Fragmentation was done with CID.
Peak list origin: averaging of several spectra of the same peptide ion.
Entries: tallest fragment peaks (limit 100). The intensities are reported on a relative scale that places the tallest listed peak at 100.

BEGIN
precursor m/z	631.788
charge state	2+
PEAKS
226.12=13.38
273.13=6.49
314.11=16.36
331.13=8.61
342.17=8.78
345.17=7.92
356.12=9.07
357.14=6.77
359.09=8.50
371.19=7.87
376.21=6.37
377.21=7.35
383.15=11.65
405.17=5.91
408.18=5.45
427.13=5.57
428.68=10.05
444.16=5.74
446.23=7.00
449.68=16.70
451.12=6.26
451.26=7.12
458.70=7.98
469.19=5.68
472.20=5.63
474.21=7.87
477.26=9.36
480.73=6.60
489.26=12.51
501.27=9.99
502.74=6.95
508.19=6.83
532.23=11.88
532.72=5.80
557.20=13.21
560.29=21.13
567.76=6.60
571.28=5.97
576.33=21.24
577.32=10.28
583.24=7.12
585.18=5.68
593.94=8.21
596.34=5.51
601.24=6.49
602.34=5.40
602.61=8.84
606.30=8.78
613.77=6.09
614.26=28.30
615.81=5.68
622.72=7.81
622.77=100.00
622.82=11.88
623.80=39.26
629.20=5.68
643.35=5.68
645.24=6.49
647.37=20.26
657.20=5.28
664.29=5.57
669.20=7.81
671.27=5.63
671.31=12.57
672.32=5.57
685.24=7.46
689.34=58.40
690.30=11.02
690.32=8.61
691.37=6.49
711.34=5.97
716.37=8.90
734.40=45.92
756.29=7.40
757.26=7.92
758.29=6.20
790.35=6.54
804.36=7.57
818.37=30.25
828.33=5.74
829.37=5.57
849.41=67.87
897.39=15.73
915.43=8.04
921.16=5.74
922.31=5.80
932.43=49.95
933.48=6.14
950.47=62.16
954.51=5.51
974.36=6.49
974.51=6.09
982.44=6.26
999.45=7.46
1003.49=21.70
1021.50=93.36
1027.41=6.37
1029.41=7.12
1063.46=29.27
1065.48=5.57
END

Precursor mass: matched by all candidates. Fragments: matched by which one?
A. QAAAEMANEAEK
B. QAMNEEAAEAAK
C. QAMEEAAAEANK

Result: B, QAMNEEAAEAAK.

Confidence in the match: 99%
Assignments: b3-NH3 (314.11), b3 (331.13), y7 2+ (345.17), internal NEEA (444.16), y5 (489.26), y10 2+ (532.23), y10 2+ 13C (532.72), b5-NH3 (557.20), y6 (560.29), y11 2+ (567.76), parent-H2O 2+ (622.77), y7-H2O (671.31), y7-NH3 (672.32), b6-H2O (685.24), y7 (689.34), b7-H2O (756.29), b7-NH3 (757.26), y8 (818.37), b8-NH3 (828.33), y9-NH3 (915.43), y9 (932.43), b9 (974.36), b10-H2O (1027.41), y10 (1063.46)